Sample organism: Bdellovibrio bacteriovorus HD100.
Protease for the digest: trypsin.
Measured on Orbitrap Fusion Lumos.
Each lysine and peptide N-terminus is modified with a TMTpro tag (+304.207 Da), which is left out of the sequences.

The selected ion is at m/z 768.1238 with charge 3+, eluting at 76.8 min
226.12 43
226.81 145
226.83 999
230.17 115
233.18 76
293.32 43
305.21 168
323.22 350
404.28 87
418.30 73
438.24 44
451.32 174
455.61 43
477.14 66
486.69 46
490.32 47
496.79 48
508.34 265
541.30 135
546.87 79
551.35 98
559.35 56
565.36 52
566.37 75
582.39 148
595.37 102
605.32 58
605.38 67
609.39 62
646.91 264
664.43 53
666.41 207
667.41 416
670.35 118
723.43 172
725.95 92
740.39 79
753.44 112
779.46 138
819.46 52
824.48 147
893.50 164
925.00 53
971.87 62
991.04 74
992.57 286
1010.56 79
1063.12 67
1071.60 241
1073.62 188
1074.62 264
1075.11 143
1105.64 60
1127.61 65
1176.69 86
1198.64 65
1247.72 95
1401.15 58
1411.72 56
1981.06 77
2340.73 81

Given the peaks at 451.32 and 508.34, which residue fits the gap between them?
Peak-to-peak difference 57.02; matches glycine (G), residue mass 57.02.

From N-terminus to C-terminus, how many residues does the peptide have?
Its length is 13 residues.

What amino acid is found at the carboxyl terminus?
Lysine, i.e. K.

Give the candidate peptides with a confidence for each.
LKELAEWTGGTGK [high]

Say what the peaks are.
305.21 intact tag, 418.30 b1, 451.32 y1, 490.32 b3^2, 508.34 y2, 546.87 b4^2, 582.39 b5^2, 609.39 y3, 646.91 b6^2, 666.41 y4, 723.43 y5, 824.48 y6, 1010.56 y7

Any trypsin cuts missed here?
1, after K2.

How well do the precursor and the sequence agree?
The m/z should be 768.1244 in theory, so the error is -0.8 ppm.

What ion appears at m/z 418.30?
The signal at m/z 418.30 corresponds to b1, namely the first residue (L), charge 1+.

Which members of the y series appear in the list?
y1, y2, y3, y4, y5, y6 and y7.